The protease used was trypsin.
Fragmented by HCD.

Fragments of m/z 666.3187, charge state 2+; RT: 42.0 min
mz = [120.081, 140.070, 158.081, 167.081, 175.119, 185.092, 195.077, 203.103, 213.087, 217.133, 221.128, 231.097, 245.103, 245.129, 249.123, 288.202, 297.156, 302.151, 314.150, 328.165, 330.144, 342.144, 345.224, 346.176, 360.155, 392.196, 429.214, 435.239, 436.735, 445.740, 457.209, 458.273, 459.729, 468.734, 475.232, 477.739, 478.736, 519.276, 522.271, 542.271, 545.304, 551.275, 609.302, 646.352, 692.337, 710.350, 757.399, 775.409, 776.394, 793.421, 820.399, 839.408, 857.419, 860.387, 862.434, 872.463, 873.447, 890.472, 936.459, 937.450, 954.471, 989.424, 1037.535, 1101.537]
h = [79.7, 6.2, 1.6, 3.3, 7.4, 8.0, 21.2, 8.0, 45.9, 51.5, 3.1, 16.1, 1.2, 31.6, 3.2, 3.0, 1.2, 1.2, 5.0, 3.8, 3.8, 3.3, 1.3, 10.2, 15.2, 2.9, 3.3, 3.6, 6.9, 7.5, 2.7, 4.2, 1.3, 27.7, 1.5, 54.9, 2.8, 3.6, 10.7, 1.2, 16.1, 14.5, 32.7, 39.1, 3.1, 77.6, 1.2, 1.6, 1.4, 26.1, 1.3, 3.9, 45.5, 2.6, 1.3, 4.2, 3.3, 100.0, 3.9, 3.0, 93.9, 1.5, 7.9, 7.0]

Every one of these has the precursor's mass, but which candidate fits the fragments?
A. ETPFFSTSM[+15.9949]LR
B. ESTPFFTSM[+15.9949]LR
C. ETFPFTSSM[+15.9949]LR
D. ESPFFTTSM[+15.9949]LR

C = ETFPFTSSM[+15.9949]LR. The counts of b and y ions that match are 10 for A, 4 for B, 13 for C and 4 for D.

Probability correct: 0.99
Assignments:
m/z 120.08: immonium F
m/z 175.12: y1
m/z 203.10: a2
m/z 213.09: b2-H2O
m/z 217.13: internal FP-CO
m/z 221.13: internal TF-CO
m/z 231.10: b2
m/z 245.13: internal FP
m/z 249.12: internal TF
m/z 288.20: y2
m/z 328.17: internal TFP-H2O
m/z 346.18: internal TFP
m/z 360.16: b3-H2O
m/z 392.20: internal FPF
m/z 429.21: y7 2+
m/z 435.24: y3
m/z 445.74: y8-CH4SO 2+
m/z 457.21: b4-H2O
m/z 458.27: y4-CH4SO
m/z 468.73: y8-H2O 2+
m/z 477.74: y8 2+
m/z 519.28: y9-CH4SO 2+
m/z 522.27: y4
m/z 542.27: y9-H2O 2+
m/z 545.30: y5-CH4SO
m/z 551.28: y9 2+
m/z 609.30: y5
m/z 646.35: y6-CH4SO
m/z 692.34: y6-H2O
m/z 710.35: y6
m/z 793.42: y7-CH4SO
m/z 839.41: y7-H2O
m/z 857.42: y7
m/z 890.47: y8-CH4SO
m/z 936.46: y8-H2O
m/z 937.45: y8-NH3
m/z 954.47: y8
m/z 1037.54: y9-CH4SO
m/z 1101.54: y9